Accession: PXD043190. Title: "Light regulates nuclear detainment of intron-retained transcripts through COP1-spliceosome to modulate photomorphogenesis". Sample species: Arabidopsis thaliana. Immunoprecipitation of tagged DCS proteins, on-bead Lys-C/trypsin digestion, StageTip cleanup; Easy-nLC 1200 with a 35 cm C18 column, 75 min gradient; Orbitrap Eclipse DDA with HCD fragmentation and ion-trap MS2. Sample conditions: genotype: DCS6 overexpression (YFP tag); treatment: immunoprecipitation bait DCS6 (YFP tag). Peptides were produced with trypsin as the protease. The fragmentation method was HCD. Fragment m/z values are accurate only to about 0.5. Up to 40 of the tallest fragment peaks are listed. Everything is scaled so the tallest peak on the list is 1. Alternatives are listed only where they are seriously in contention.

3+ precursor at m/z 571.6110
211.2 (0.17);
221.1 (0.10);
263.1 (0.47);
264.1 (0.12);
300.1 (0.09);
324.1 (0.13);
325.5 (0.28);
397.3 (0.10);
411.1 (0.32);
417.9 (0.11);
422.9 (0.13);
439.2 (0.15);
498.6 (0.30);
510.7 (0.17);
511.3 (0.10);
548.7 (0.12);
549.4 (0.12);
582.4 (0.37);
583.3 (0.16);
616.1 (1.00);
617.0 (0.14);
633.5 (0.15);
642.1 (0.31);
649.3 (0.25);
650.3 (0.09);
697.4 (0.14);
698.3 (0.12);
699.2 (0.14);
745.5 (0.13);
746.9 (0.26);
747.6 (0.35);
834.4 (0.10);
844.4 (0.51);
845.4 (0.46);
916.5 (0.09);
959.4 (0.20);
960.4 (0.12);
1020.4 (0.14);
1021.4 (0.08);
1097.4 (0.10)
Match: GYPIWHDPNRVDPF
Conf.: 99%
Mods: none; Intensity explained: 33%; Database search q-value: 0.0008; Precursor neutral mass: 1711.811 Da; Peptide ends: one end was not made by the enzyme; Stretches of unproven order: G1-Y2, P3-I4, P8-N9, R10-D12, P13-F14
Fragment annotation: 221.1 [b_2], 263.1 [y_2], 300.1 [b_3-H2O], 422.9 [y_7^2], 498.6 [y_12^3], 548.7 [y_9^2], 633.5 [y_5], 642.1 [y_10^2], 746.9 [y_12^2], 844.4 [y_7], 959.4 [y_8], 960.4 [y_8 M+1]